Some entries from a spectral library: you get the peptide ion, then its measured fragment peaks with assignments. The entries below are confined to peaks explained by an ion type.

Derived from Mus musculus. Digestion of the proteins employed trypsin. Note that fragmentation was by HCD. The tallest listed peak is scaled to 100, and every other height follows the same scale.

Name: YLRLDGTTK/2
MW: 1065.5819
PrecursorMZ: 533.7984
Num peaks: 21
101.108 5 Imm-K
112.087 7 Imm-R-17
129.102 100 y1-18
130.087 64 y1-17
136.076 50 Imm-Y
147.113 55 y1
230.150 9 y2-18
248.161 25 y2
249.160 17 a2
277.155 6 b2
385.219 6 internal RLD
406.230 5 y4
433.256 7 b3
661.367 30 b5
718.387 11 b6
791.441 15 a7
801.427 18 b7-18
819.433 14 b7
892.490 15 a8
902.471 4 b8-18
920.481 5 b8
Estimated probability: 99%

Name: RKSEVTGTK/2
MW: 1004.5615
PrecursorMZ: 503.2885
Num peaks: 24
101.108 3 Imm-K
112.087 5 Imm-R-17
129.102 100 y1-18
130.087 36 y1-17
147.113 42 y1
248.160 12 y2
305.182 10 y3
370.705 3 b7-18^2+
406.230 10 y4
421.231 10 b8-18^2+
494.284 15 precursor-18^2+
494.776 10 precursor-17^2+
501.279 14 b4
572.351 5 a5
600.347 10 b5
673.398 4 a6
683.381 5 b6-18
701.391 3 b6
721.371 5 y7
730.417 12 a7
758.414 14 b7
831.469 16 a8
841.449 4 b8-18
859.461 11 b8
Estimated probability: 99%

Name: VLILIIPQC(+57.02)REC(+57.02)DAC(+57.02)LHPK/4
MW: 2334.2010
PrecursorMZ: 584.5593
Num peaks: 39
110.072 64 Imm-H
129.103 15 y1-18
130.087 5 y1-17
133.043 4 Imm-C(cam)
147.113 12 y1
185.165 84 a2
198.124 3 internal PQ-28
199.181 100 internal LI-28
213.160 69 b2
223.156 4 internal LH-28
226.119 7 internal PQ
226.155 16 y2-18
227.176 92 internal LI
235.119 7 internal HP
244.166 60 y2
251.150 2 internal LH
326.244 28 b3
340.260 22 internal LIL
363.214 4 y3-18
381.225 8 y3
411.181 3 internal C(+57.02)LH
411.333 5 a4
439.328 15 b4
453.344 3 internal LILI
482.219 3 internal AC(+57.02)LH
494.309 2 y4
552.413 3 b5
557.578 12 y13^3+
557.913 13 y13^3+ M+1
654.339 4 y5
723.308 7 y11^2+
725.376 8 y6
778.826 3 y12-17^2+
787.337 6 y12^2+
826.858 3 y13-18^2+
827.358 6 y13-17^2+
835.864 46 y13^2+
892.407 8 y14^2+
948.947 5 y15^2+
Estimated probability: 99%

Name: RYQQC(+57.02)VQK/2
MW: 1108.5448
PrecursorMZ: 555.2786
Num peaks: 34
101.072 26 Imm-Q
112.087 7 Imm-R-17
129.103 70 y1-18
130.087 36 y1-17
133.043 33 Imm-C(cam)
136.076 6 Imm-Y
147.113 32 y1
228.135 5 internal VQ
232.112 10 internal C(+57.02)V-28
257.161 24 y2-18
258.145 44 y2-17
260.106 3 internal C(+57.02)V
275.172 7 y2
280.135 4 b4-17^2+
288.648 33 b4^2+
303.146 6 b2-17
320.172 18 b2
323.159 32 y5-17^2+
368.664 15 b5^2+
420.236 6 a3
431.205 6 b3-17
448.231 34 b3
546.767 10 precursor-17^2+
548.295 15 a4
559.263 9 b4-17
576.290 57 b4
708.325 33 a5
719.294 9 b5-17
736.320 61 b5
807.394 100 a6
818.362 5 b6-17
835.389 34 b6
935.453 21 a7
963.447 17 b7
Estimated probability: 99%